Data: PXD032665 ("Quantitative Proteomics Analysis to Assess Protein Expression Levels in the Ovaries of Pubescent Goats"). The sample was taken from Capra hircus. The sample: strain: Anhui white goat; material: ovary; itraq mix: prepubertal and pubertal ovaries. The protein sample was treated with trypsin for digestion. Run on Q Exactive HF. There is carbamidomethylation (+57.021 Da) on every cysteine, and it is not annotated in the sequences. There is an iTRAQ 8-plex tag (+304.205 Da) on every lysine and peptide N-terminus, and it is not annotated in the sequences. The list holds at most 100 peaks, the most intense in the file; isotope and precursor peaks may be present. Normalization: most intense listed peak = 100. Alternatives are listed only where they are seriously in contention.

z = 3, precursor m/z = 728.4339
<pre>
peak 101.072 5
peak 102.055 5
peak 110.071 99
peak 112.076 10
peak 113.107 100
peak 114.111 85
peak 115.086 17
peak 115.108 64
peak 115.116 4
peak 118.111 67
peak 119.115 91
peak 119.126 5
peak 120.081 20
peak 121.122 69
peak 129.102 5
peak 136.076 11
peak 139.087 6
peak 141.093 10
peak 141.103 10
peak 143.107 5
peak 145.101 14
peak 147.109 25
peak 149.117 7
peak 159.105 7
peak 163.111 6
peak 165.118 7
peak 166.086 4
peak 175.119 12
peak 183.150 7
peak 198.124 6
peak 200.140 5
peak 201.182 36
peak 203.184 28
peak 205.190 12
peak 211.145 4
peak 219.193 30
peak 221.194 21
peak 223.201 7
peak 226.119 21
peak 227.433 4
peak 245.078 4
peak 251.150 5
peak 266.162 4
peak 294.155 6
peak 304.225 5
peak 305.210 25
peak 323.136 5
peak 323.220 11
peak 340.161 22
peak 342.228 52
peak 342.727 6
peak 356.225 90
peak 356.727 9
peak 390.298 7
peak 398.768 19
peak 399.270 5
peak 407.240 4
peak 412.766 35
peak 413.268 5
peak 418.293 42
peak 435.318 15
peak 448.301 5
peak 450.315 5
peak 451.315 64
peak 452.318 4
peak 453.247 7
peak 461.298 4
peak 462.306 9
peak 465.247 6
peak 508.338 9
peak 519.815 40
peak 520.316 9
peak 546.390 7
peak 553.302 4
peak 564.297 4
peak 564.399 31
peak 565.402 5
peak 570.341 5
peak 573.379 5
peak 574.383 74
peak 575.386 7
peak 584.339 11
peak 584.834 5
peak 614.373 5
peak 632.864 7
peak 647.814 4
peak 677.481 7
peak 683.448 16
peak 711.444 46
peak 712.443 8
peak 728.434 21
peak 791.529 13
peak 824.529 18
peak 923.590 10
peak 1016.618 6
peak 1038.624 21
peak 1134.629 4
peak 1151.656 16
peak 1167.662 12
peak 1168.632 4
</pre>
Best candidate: LRHLVDEPQNLIK, highly likely
Chemical formula: C84[13C]14H167N27[15N]2O26
Matched intensity: 70%
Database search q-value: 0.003
Species: Capra hircus
Measured neutral mass: 2182.280 Da
Specificity: one end was not made by the enzyme
Assigned peaks:
immonium E: 102.06
immonium H: 110.07
tag reporter: 113.11
tag reporter: 114.11
tag reporter: 115.11
tag reporter: 115.12
tag reporter: 118.11
tag reporter: 119.12
tag reporter: 121.12
internal PQ-CO: 198.12
internal PQ: 226.12
internal HL: 251.15
intact tag: 305.21
internal PQN: 340.16
b_3^2+: 356.23
b_3^2+ iso1: 356.73
a_1: 390.30
b_4^2+: 412.77
b_4^2+ iso1: 413.27
b_1: 418.29
y_1: 451.32
y_1 iso1: 452.32
b_5^2+: 462.31
b_6^2+: 519.82
b_6^2+ iso1: 520.32
a_2: 546.39
y_2: 564.40
y_2 iso1: 565.40
b_2: 574.38
b_2 iso1: 575.39
b_7^2+: 584.34
b_8^2+: 632.86
y_3: 677.48
a_3: 683.45
b_3: 711.44
b_3 iso1: 712.44
prec^3+: 728.43
y_4: 791.53
b_4: 824.53
b_5: 923.59
y_6: 1016.62
b_6: 1038.62
b_7: 1167.66